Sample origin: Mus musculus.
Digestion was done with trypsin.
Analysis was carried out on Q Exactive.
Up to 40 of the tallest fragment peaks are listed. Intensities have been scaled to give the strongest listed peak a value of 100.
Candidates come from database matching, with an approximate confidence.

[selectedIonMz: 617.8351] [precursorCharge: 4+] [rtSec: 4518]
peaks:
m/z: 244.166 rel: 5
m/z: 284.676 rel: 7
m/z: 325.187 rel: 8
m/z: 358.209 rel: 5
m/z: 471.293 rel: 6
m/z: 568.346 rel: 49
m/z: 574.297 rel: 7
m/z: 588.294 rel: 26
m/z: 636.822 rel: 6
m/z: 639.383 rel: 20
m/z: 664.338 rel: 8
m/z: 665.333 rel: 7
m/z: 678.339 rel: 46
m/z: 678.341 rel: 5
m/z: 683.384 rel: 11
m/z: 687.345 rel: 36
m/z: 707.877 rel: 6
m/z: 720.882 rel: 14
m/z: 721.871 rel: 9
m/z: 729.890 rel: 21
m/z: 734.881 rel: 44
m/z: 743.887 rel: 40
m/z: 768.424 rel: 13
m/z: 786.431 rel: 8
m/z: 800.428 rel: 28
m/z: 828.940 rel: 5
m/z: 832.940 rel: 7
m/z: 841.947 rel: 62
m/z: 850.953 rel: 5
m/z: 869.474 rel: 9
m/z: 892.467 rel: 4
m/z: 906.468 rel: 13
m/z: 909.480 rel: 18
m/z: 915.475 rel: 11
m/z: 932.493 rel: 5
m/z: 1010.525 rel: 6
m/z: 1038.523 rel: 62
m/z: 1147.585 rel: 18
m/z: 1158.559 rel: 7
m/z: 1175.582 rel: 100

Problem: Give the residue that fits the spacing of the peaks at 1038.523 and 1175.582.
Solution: The distance between the peaks is 137.059, which fits the residue mass of histidine (H), 137.059.

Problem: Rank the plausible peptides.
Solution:
1) NELRVAPEEHPTLLTEAPLNPK [99%]

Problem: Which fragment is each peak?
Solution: 244.166: y2; 358.209: y3; 471.293: y4; 568.346: y5; 284.676: y5(2+); 639.383: y6; 768.424: y7; 869.474: y8; 683.384: b6; 909.480: b8; 1038.523: b9; 1175.582: b10; 588.294: b10(2+); 636.822: b11(2+); 687.345: b12(2+); 743.887: b13(2+); 800.428: b14(2+); 850.953: b15(2+); 915.475: b16(2+); 1158.559: b10-NH3; 678.339: b12-H2O(2+); 734.881: b13-H2O(2+); 841.947: b15-H2O(2+); 906.468: b16-H2O(2+); 1010.525: a9; 1147.585: a10; 325.187: int(PLN)

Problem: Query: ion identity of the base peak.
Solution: What appears at m/z 1175.582 is b10, namely the first 10 residues (NELRVAPEEH), charge 1+.

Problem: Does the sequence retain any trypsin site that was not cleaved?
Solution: 1, after R4.

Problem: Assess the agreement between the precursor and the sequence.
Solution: The m/z should be 617.8340 in theory, so the error is +1.7 ppm.